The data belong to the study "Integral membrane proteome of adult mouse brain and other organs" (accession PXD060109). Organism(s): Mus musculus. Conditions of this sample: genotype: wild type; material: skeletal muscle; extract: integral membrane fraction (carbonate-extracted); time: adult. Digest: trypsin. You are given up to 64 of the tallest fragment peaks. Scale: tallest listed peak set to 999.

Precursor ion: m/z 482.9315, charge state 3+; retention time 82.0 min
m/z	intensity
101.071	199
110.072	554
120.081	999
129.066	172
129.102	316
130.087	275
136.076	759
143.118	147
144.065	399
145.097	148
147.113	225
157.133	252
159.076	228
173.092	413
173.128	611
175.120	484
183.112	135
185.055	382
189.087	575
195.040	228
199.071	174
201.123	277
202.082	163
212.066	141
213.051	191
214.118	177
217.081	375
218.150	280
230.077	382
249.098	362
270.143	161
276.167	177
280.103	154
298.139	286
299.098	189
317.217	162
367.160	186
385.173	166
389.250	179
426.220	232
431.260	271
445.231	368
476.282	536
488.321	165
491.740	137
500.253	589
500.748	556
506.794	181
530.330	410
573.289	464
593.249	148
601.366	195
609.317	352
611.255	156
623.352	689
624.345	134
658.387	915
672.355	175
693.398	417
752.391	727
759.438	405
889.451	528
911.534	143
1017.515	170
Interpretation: DTVTTGLTGAVNVAK
Reliability: 99%
Formula: C61H107N17O23
Theoretical neutral mass: 1445.7726 Da
Error: +0.1 ppm
Intensity explained: 26%
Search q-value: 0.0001
Species: Mus musculus
Ions assigned:
101.071	199	?
110.072	554	?
120.081	999	?
129.066	172	?
129.102	316	y1-H2O
130.087	275	y1-NH3
136.076	759	?
143.118	147	?
144.065	399	?
145.097	148	?
147.113	225	y1
157.133	252	?
159.076	228	?
173.092	413	?
173.128	611	?
175.120	484	?
183.112	135	?
185.055	382	?
189.087	575	a2
195.040	228	?
199.071	174	b2-H2O
201.123	277	y2-NH3
202.082	163	?
212.066	141	?
213.051	191	?
214.118	177	?
217.081	375	b2
218.150	280	y2
230.077	382	?
249.098	362	?
270.143	161	?
276.167	177	?
280.103	154	?
298.139	286	b3-H2O
299.098	189	?
317.217	162	y3
367.160	186	?
385.173	166	?
389.250	179	?
426.220	232	?
431.260	271	y4
445.231	368	?
476.282	536	?
488.321	165	?
491.740	137	?
500.253	589	?
500.748	556	?
506.794	181	y11-H2O²⁺
530.330	410	y5
573.289	464	?
593.249	148	?
601.366	195	y6
609.317	352	?
611.255	156	?
623.352	689	?
624.345	134	?
658.387	915	y7
672.355	175	?
693.398	417	?
752.391	727	?
759.438	405	y8
889.451	528	?
911.534	143	y10-H2O
1017.515	170	?
Likely interfering peptide: DNSIQHEFSLTR, charge 3, m/z 482.90; its peaks: 175.120: y1 | 230.077: b2 | 276.167: y2 | 389.250: y3 | 476.282: y4 | 623.352: y5 | 752.391: y6 | 889.451: y7 | 1017.515: y8